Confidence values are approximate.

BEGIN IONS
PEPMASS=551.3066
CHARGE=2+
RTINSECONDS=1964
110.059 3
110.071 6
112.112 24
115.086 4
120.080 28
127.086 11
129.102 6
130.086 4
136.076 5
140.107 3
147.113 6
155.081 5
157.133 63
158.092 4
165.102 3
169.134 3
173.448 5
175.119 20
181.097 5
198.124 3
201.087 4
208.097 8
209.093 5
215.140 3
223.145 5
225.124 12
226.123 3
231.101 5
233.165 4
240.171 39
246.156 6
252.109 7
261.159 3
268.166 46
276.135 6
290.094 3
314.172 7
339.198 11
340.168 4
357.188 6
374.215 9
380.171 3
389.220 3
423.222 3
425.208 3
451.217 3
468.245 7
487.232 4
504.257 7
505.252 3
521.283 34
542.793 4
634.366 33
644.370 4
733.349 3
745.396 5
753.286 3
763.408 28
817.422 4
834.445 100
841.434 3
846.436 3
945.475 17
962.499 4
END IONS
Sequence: [+26.0157]-LQAEIFQAR
Match probability: 0.85
Modified residues: an acetaldehyde adduct on the N-terminus
Theoretical neutral mass: 1100.5978 Da
Mass error: +0.7 ppm
Bond coverage: 8 of 8
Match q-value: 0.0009
Residues the ladder does not order: none
Assigned peaks: 175.12 y1 +R; 246.16 y2 +A; 374.22 y3 +Q; 521.28 y4 +F; 634.37 y5 +I; 763.41 y6 +E; 834.45 y7 +A; 962.50 y8 +Q; 140.11 b1 +[+26.0157]-L; 268.17 b2 +Q; 468.25 b4 +AE; 158.09 y1-NH3; 357.19 y3-NH3; 504.26 y4-NH3; 745.40 y6-H2O; 817.42 y7-NH3; 945.48 y8-NH3; 451.22 b4-NH3; 112.11 a1; 240.17 a2; 542.79 precursor-NH3++; 201.09 AE internal; 233.17 IF-CO internal; 261.16 IF internal; 276.14 FQ internal; 314.17 AEI internal; 389.22 IFQ internal; 120.08 imm F

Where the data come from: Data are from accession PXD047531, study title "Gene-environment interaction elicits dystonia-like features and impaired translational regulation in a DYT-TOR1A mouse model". Species: Mus musculus. The study tests whether a peripheral nerve crush injury triggers dystonia-like movement in mice carrying the DYT-TOR1A knock-in mutation, compared with wild-type mice. Cortex, striatum and cerebellum from injured and naive animals were profiled by proteomics as part of a multi-omic analysis. Recorded for this sample: material: cerebral cortex; treatment: naive (no nerve injury); fraction: 5. Digestion protease: trypsin. Spectra from Orbitrap Fusion, fragmentation method HCD.